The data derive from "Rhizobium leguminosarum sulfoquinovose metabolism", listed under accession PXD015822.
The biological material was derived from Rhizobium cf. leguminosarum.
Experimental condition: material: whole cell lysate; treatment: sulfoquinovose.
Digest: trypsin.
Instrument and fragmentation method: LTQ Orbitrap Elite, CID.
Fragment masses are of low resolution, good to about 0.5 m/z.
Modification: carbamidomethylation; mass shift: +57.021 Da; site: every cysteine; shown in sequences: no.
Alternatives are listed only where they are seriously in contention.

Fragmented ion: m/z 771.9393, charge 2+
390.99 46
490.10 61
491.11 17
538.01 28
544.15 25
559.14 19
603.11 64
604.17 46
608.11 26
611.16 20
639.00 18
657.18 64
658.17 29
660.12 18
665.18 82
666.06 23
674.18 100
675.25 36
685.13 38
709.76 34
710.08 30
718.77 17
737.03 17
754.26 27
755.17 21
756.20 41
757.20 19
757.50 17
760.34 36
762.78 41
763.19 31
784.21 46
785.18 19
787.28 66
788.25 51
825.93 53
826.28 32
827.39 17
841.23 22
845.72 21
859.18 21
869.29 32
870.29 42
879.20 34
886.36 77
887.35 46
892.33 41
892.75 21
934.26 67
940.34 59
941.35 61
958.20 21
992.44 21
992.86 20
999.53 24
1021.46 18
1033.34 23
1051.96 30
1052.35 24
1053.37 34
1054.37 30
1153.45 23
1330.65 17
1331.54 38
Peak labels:
- y3, 390.99
- y4, 490.10
- y4 iso1, 491.11
- b5, 544.15
- y5, 603.11
- b6, 657.18
- b6 iso1, 658.17
- y6, 674.18
- y6 iso1, 675.25
- b7, 756.20
- b7 iso1, 757.20
- precursor-H2O 2+, 762.78
- y7, 787.28
- b8, 869.29
- y8, 886.36
- y8 iso1, 887.35
- b9, 940.34
- y9, 999.53
- b10, 1053.37
- y12, 1330.65
Top hit: LVSDEIVIAIVSER (prob. 0.99)
PTMs: none
Matched intensity: 40%
Cleavages seen: 8 of 13
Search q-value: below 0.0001